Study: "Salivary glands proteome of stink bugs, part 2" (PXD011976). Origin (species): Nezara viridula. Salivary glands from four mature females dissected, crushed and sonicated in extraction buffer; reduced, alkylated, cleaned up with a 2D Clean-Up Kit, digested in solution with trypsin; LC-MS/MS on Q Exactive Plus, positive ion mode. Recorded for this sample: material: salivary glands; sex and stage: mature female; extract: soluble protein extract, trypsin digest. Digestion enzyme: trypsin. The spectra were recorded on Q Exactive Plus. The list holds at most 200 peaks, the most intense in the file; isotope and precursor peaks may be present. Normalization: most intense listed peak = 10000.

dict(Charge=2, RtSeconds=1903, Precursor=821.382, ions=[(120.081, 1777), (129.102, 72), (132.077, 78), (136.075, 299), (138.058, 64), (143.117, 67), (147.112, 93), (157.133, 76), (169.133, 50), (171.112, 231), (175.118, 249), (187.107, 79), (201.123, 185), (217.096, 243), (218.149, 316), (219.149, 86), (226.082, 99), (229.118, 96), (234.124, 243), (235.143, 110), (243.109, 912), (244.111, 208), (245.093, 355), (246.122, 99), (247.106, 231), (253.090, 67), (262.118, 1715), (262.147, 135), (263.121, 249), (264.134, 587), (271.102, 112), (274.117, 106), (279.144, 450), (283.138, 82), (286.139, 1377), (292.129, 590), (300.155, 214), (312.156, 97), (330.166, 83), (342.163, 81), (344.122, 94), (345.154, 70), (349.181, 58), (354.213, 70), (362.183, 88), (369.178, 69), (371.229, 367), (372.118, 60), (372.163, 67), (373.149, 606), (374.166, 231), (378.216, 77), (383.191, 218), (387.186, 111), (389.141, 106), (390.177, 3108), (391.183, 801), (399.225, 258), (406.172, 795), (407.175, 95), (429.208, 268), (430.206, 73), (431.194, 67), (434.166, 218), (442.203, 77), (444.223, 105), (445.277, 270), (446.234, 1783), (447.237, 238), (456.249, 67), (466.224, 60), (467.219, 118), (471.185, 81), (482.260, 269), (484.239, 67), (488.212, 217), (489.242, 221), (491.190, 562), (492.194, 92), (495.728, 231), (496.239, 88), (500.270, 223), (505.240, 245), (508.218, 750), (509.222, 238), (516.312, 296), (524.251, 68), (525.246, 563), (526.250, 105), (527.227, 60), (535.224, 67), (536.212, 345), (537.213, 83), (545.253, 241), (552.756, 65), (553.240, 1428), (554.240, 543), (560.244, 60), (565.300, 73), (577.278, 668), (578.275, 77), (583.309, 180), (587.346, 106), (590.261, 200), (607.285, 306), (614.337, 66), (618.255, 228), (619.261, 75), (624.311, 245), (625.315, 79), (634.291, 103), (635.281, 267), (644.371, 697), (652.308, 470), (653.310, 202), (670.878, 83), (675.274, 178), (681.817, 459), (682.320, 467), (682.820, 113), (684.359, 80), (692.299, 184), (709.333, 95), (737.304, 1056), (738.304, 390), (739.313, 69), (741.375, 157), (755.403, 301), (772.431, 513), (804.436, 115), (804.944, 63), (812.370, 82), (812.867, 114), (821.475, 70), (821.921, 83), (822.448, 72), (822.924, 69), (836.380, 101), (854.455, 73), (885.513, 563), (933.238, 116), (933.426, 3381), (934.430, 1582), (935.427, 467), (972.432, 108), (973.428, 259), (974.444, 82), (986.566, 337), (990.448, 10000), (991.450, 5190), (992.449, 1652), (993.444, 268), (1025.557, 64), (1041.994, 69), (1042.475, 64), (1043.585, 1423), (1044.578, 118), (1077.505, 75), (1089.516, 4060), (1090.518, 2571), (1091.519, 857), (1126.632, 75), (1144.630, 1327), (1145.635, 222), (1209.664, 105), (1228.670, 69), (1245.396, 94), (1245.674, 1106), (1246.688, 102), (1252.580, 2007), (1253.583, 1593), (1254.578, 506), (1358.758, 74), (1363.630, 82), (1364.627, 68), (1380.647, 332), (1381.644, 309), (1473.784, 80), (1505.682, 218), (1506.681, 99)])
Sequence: FNQYVGPVC[+57.0215]MPSSR 99%
Modifications: carbamidomethylation on C9; Theoretical neutral mass: 1640.7439 Da; Share of listed intensity explained: 73%; Bonds covered: 11 of 13; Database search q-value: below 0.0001; From protein: Peptidase S1 domain-containing protein (NEZAVI_LOCUS10083, A0A9P0HG25); Position in protein: 129-142; Taxon: Nezara viridula; Precursor neutral mass: 1640.749 Da
What each peak is: 120.081 imm F, 136.075 imm Y, 175.118 y1, 234.124 a2, 243.109 int NQ, 244.111 int NQ isotope, 245.093 b2-NH3, 262.118 b2, 263.121 b2 isotope, 264.134 int QY-CO, 292.129 int QY, 349.181 y3, 362.183 a3, 372.163 b3-H2O, 373.149 b3-NH3, 390.177 b3, 391.183 b3 isotope, 406.172 int NQY, 407.175 int NQY isotope, 429.208 y4-NH3, 446.234 y4, 447.237 y4 isotope, 467.219 y8^2, 495.728 y9^2, 505.240 int NQYV, 525.246 a4, 526.250 a4 isotope, 535.224 b4-H2O, 536.212 b4-NH3, 537.213 b4-NH3 isotope, 553.240 b4, 554.240 b4 isotope, 560.244 y5-NH3, 577.278 y5, 578.275 y5 isotope, 624.311 a5, 625.315 a5 isotope, 634.291 b5-H2O, 635.281 b5-NH3, 652.308 b5, 653.310 b5 isotope, 681.817 y12-H2O^2, 682.320 y12-H2O^2 isotope, 682.820 y12-H2O^2 2nd isotope, 692.299 b6-NH3, 709.333 b6, 737.304 y6, 738.304 y6 isotope, 739.313 y6 2nd isotope, 812.370 p-H2O^2, 812.867 p-NH3^2, 836.380 y7, 933.426 y8, 934.430 y8 isotope, 935.427 y8 2nd isotope, 972.432 y9-H2O, 973.428 y9-NH3, 990.448 y9, 991.450 y9 isotope, 992.449 y9 2nd isotope, 993.444 y9 3rd isotope, 1089.516 y10, 1090.518 y10 isotope, 1091.519 y10 2nd isotope, 1252.580 y11, 1253.583 y11 isotope, 1254.578 y11 2nd isotope, 1380.647 y12, 1381.644 y12 isotope